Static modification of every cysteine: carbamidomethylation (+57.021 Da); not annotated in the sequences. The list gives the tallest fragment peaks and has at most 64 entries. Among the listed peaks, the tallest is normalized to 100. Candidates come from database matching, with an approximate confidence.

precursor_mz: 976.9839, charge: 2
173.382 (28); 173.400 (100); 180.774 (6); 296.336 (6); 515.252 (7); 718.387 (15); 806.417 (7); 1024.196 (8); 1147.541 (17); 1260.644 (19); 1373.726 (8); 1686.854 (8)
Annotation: y6 = 718.387 | b7 = 806.417 | y10 = 1147.541 | y11 = 1260.644 | y12 = 1373.726
Rank 1: LSYESLINDAEPFLGER (confidence 90%)
Elemental formula: C87H133N21O30; Calculated monoisotopic mass: 1951.9527 Da; Mass error: +0.3 ppm; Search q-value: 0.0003; Source protein: Long-chain-fatty-acid--CoA ligase (FEAC_00250, A0A0D8FY06); Protein positions: 146-162; Specificity: one end was not made by the enzyme; Order taken from the database: L1-S5, N8-E11, P12-R17

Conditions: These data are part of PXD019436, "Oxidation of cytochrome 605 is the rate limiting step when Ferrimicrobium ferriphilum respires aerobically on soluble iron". Biological source: Ferrimicrobium acidiphilum DSM 19497. The sample: run type: fraction series; strain: DSM 19497; material: cells; fraction: basic reverse phase fraction 10. The digesting enzyme was trypsin. Instrument: Orbitrap Fusion, HCD.